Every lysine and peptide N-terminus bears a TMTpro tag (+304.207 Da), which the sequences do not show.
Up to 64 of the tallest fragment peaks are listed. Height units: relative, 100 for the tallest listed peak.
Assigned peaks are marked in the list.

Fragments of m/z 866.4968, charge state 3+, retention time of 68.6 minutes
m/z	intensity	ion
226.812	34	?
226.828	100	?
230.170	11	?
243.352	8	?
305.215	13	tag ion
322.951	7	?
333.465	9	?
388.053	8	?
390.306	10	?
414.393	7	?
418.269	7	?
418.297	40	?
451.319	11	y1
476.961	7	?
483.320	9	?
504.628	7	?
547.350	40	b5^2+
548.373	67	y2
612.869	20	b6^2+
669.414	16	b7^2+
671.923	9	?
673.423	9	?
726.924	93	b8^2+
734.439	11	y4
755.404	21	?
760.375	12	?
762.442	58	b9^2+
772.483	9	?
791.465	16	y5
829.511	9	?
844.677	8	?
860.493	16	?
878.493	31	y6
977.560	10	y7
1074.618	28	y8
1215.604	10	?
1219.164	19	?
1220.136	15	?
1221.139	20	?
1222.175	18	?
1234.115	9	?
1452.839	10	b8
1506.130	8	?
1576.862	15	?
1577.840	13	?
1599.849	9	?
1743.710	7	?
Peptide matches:
#1 AKGIDMLDAPVSGGEPK - 99%
Chemical formula: C96[13C]21H196N22[15N]6O34S; Intensity explained: 46%; Bonds covered: 11 of 16; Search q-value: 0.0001; Measured neutral mass: 2596.469 Da; Residues whose order the peaks leave open: A1-D5, G14-E15

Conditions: Digestion: trypsin. Instrument for these spectra: Orbitrap Fusion Lumos.